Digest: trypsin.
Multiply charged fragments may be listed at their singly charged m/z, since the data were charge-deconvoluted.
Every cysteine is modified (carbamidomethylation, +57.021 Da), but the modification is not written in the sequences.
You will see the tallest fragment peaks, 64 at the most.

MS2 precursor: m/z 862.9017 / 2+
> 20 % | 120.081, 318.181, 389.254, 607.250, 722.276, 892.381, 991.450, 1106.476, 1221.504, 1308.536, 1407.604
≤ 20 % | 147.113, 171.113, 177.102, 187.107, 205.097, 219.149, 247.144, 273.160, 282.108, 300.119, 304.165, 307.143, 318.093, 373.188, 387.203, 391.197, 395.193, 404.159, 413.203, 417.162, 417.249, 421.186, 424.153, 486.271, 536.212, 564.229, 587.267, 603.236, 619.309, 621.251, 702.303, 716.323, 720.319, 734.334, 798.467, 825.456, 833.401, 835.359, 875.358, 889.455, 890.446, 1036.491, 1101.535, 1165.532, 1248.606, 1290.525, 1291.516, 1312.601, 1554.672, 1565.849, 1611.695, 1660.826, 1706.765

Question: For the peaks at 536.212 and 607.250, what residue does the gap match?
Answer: The spacing of 71.038 matches alanine (A), whose residue mass is 71.037.

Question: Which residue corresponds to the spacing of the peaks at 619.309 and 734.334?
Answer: They sit 115.025 apart, and that matches aspartate (D) (residue mass 115.027).

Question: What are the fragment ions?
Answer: 120.081 imm(F); 147.113 y1; 171.113 b2; 177.102 int GF-CO; 187.107 int VS; 205.097 int GF; 219.149 int FV-CO; 247.144 int FV; 304.165 int GFV; 307.143 y2; 318.093 int SDD; 318.181 b3; 389.254 a4; 391.197 int GFVS; 404.159 y3-NH3; 417.162 int VSDD; 417.249 b4; 421.186 y3; 486.271 b5-H2O; 536.212 y4; 607.250 y5; 619.309 b6; 716.323 b7-H2O; 722.276 y6; 734.334 b7; 833.401 b8; 835.359 y7; 875.358 y8-NH3; 892.381 y8; 991.450 y9; 1106.476 y10; 1221.504 y11; 1290.525 y12-H2O; 1291.516 y12-NH3; 1308.536 y12; 1407.604 y13; 1554.672 y14; 1611.695 y15

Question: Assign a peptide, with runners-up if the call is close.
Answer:
1) IGFVSDDVGLDADNCK: 0.90

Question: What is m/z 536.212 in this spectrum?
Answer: m/z 536.212: y4, the last 4 residues (DNCK), charge 1+.

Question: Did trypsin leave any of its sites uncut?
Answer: No.

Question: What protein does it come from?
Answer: S-adenosylmethionine synthase (LOC104217161, A0A1U7VGZ4, Nicotiana sylvestris), residues 76 to 91.